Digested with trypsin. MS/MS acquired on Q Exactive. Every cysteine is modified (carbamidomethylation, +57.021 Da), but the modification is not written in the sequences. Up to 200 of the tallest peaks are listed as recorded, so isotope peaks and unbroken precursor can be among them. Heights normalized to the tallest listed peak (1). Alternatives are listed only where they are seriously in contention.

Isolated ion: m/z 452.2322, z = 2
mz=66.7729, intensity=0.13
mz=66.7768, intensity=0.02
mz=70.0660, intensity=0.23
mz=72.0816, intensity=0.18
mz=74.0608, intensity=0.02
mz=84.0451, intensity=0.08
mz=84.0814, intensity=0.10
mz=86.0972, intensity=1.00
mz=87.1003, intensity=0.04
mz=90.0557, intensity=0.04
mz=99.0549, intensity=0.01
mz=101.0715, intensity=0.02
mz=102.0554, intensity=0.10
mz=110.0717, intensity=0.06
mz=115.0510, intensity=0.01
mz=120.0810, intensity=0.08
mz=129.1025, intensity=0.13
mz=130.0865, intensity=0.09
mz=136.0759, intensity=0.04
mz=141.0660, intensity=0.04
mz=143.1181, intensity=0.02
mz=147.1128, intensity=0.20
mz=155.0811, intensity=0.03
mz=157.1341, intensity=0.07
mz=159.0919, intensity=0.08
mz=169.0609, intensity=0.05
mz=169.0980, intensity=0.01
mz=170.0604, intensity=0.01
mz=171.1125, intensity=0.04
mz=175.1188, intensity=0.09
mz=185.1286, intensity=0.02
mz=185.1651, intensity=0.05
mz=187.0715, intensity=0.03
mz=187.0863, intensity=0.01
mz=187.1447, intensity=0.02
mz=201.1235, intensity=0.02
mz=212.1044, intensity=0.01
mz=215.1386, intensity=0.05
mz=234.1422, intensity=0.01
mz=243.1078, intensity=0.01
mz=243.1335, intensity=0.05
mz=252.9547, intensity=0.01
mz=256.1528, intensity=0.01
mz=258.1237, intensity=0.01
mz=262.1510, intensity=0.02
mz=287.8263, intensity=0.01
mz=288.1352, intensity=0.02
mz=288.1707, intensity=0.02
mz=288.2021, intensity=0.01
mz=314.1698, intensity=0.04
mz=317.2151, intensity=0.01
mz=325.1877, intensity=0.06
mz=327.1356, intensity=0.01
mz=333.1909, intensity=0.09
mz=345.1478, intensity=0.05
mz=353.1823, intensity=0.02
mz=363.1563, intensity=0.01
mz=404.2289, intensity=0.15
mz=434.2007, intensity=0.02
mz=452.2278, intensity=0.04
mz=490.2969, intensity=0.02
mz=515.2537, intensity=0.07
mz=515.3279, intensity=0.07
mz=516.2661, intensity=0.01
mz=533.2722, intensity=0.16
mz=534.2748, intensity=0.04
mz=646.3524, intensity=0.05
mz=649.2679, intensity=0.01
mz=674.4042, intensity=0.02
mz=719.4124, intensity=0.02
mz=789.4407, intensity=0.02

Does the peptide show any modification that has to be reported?
No, none.

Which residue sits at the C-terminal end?
Residue: lysine (K).

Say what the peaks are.
84.0451 imm E-H2O
84.0814 imm K-NH3
86.0972 imm L/I
87.1003 imm L/I iso1
102.0554 a1
129.1025 y1-H2O
130.0865 y1-NH3
147.1128 y1
157.1341 int. AL-CO
159.0919 imm W
169.0609 b2-H2O
185.1286 int. AL
187.0715 b2
215.1386 int. LE-CO
243.1335 int. LE
258.1237 int. AW
314.1698 int. ALE
333.1909 y2
353.1823 b4-H2O
404.2289 y3
533.2722 y4
534.2748 y4 iso1
646.3524 y5

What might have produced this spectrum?
EGALEAWK
Chance of being right: 98%

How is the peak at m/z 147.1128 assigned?
The signal at m/z 147.1128 is annotated y1: the last residue (K), charge 1+.

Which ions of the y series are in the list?
y1, y2, y3, y4 and y5.

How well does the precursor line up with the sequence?
Error in ppm: +0.1 (calculated m/z 452.2322).